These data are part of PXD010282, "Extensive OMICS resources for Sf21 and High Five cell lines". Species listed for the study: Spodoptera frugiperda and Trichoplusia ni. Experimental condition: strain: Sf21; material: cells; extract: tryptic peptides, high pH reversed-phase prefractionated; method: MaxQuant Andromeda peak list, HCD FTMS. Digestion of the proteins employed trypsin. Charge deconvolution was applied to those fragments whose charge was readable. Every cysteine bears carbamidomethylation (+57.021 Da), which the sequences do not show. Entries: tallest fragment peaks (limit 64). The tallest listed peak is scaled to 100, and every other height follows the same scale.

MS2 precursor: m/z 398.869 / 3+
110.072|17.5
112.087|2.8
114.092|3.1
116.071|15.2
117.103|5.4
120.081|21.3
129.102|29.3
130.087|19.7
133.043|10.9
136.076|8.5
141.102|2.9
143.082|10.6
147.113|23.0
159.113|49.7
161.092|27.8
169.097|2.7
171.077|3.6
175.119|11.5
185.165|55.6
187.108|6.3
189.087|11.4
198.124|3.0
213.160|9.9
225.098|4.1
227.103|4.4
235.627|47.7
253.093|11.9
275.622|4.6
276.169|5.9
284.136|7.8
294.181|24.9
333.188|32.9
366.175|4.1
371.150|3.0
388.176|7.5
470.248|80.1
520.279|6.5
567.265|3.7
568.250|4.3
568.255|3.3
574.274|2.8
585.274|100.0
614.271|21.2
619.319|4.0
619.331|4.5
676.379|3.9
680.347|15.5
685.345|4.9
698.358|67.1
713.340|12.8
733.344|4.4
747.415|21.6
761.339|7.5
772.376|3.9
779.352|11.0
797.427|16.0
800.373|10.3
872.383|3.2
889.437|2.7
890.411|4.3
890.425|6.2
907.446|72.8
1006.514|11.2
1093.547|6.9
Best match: TSVCARPEFK
Confidence: 99%
Alternatives: -
Elemental formula: C51H83N15O16S | Calculated mass: 1193.5863 Da | Share of listed intensity explained: 32% | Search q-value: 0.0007 | Residues the ladder does not order: none
Peak labels:
y1	147.11
y2	294.18
y4	520.28
y5	676.38
y6	747.42
y7	907.45
y8	1006.51
y9	1093.55
b2	189.09
b7	772.38
y1-H2O	129.10
y1-NH3	130.09
y2-H2O	276.17
y7-H2O	889.44
y7-NH3	890.43
b2-H2O	171.08
a2	161.09
int. CAR	388.18
imm R-NH3	112.09
imm F	120.08
imm C(cam)	133.04